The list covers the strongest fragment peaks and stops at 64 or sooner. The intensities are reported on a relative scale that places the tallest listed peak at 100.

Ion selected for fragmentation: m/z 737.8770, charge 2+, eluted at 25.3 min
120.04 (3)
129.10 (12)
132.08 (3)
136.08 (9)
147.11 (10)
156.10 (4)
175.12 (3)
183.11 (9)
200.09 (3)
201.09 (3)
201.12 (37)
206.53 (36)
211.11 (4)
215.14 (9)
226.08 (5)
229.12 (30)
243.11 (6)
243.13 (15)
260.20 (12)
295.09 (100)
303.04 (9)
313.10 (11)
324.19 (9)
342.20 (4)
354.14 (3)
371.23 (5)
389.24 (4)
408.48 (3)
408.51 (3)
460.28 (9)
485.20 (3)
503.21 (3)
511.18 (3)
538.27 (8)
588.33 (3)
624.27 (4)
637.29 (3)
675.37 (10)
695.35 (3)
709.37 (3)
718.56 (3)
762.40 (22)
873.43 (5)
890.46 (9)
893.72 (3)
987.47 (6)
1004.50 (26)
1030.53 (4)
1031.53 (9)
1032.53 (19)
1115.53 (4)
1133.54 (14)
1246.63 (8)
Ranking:
#1 EVLENQSSQAELK	0.99
Modified residues: none; Formula: C61H103N17O25; Bond coverage: 11 of 12; Species: Homo sapiens; Cleavage: one end was not made by the enzyme; Residues the ladder does not order: E1-V2
Fragment annotation:
mz,ion
129.10,y1-H2O
147.11,y1
201.09,int(AE)
201.12,a2
211.11,b2-H2O
215.14,int(LE-CO)
229.12,b2
243.11,int(NQ)
243.13,int(LE)
260.20,y2
324.19,b3-H2O
342.20,b3
371.23,y3-H2O
389.24,y3
460.28,y4
588.33,y5
675.37,y6
762.40,y7
873.43,y8-NH3
890.46,y8
987.47,y9-NH3
1004.50,y9
1115.53,y10-H2O
1133.54,y10
1246.63,y11

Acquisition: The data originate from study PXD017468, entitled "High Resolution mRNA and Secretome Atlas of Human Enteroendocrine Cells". Sampled organism(s): Homo sapiens. The sample: material: organoid conditioned medium; treatment: forskolin; dose: 10 µM; time: 24 h secretion after 5 days differentiation; extract: 10 kDa filtrate, endogenous peptides. Enzyme: trypsin. Instrument and fragmentation method: Q Exactive HF, HCD.